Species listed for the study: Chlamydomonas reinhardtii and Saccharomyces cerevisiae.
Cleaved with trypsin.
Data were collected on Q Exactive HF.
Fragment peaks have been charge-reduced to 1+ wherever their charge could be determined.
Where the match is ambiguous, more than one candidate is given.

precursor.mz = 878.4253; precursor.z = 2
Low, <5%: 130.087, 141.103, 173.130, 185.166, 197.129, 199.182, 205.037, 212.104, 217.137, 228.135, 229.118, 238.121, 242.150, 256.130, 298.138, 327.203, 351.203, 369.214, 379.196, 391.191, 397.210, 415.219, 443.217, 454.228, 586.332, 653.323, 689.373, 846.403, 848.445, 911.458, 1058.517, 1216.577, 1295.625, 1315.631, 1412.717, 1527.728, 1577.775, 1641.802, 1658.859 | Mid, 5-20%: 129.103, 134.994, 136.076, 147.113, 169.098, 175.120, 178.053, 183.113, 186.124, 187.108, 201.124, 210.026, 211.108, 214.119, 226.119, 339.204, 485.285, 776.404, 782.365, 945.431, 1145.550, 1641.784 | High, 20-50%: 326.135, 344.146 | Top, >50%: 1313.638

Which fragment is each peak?
175.120: y1 +R, 391.191: y3 +SE, 653.323: y5 +YV, 782.365: y6 +E, 945.431: y7 +Y, 1058.517: y8 +I, 1145.550: y9 +S, 1216.577: y10 +A, 1313.638: y11 +P, 1412.717: y12 +V, 1527.728: y13 +D, 229.118: b2 +EV, 344.146: b3 +D, 443.217: b4 +V, 1295.625: y11-H2O, 211.108: b2-H2O, 326.135: b3-H2O, 201.124: a2, 415.219: a4, 141.103: int(PA-CO), 169.098: int(PA), 187.108: int(VS), 197.129: int(VP), 238.121: int(PAS-H2O), 256.130: int(PAS), 369.214: int(PASI), 136.076: immonium Y

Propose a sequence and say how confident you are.
EVDVPASIYEYVSER
Assignment confidence: firm

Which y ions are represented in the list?
y1, y3, y5, y6, y7, y8, y9, y10, y11, y12 and y13.

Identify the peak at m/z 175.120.
The peak at m/z 175.120 is assigned to y1, which represents the last residue (R), charge 1+.

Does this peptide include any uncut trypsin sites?
Zero.